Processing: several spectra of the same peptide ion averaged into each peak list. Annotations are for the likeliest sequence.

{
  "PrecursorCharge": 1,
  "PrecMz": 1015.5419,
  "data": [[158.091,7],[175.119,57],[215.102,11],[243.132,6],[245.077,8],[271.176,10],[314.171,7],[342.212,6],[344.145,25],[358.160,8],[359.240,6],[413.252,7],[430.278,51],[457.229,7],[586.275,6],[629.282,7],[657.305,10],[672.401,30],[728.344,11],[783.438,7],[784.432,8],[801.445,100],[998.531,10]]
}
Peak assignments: y1 = 175.119; b2 = 215.102; int(EL) = 243.132; int(DE) = 245.077; int(LEA) = 314.171; b3 = 344.145; int(DEL) = 358.160; y3 = 359.240; y4-NH3 = 413.252; y4 = 430.278; b4 = 457.229; b5 = 586.275; b6 = 657.305; y6 = 672.401; b7 = 728.344; y7-H2O = 783.438; y7 = 801.445
Rank 1: VDELEAALR
Chance of being right: 99%
Not ruled out: -
Formula: C43H74N12O16
Monoisotopic mass: 1014.5346 Da
Share of listed intensity explained: 88%
From protein: Keratin, type II cytoskeletal 78 (KRT78, Q8N1N4)
Residues: 375-383

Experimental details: Sample origin: Homo sapiens. Peptides were fragmented with HCD.